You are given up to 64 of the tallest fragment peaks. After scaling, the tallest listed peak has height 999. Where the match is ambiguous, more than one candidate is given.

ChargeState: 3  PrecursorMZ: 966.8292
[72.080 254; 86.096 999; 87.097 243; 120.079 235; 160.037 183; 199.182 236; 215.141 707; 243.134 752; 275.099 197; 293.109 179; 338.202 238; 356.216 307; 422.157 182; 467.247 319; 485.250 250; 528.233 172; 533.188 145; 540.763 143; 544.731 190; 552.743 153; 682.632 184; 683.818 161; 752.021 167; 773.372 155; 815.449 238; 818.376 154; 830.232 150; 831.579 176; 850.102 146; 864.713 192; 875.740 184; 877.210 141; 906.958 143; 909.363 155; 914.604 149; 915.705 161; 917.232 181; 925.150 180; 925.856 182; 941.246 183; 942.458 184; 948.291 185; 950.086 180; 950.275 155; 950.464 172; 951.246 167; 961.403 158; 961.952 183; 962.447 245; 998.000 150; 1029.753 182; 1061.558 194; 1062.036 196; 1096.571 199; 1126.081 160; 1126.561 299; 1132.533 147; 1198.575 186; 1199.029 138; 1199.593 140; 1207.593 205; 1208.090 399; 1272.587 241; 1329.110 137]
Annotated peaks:
- 72.080: imm(V)
- 86.096: imm(L/I)
- 120.079: imm(F)
- 215.141: a2
- 243.134: b2
- 338.202: b3-18
- 356.216: b3
- 422.157: int(EYE)
- 467.247: b4-18
- 815.449: y14(2+)
- 1061.558: y18(2+)
- 1126.081: y19(2+)
- 1198.575: y20-18(2+)
- 1207.593: y20(2+)
- 1208.090: y20(2+) isotope
Top candidate: EILEYEEDTFPFLLDTYVGNHLLK
P(correct): 0.90
Molecular formula: C136H200N28O42; Monoisotopic mass: 2897.4375 Da; Mass error: +9.7 ppm; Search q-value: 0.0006; From protein: Nodulation protein (cysH, I3R3J2); Species: Haloferax mediterranei; Order taken from the database: E1-I2, E7-F10, P11-K24

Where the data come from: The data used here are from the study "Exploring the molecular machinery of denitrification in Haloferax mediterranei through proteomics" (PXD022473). The biological source of the sample is Haloferax mediterranei ATCC 33500. Sample conditions: strain: R-4 (ATCC 33500); material: membrane fraction (detergent micelles); genotype: wild type; treatment: anaerobic with 50 mM nitrate (denitrifying); time: 6 days anaerobic incubation; medium: 20% salt water with 0.5% yeast extract; extract: Triton X-100 solubilised membrane proteins; method: reversed-phase peptide LC, positive ESI QTOF, Auto MS/MS. Protease: trypsin. Fragmentation by CID.